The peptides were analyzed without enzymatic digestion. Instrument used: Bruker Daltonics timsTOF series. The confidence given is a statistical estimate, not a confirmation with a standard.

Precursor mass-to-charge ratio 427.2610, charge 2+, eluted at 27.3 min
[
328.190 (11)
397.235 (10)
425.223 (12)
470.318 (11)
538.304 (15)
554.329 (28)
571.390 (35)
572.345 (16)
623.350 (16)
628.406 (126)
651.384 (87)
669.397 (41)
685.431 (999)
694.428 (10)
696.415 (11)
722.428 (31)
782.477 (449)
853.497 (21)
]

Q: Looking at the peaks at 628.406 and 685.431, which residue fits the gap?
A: The interval measures 57.025 and matches glycine (G), residue mass 57.021.

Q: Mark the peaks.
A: int PGGGR = 425.22, int PGGGRL = 538.30, y(5) = 571.39, y(6) = 628.41, y(7) = 685.43, a(8) = 694.43, b(8) = 722.43, y(8) = 782.48

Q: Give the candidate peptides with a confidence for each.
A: APGGGRLLL
Confidence: secure, 99%

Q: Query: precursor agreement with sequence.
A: Expected m/z 427.2663; deviation -12.5 ppm.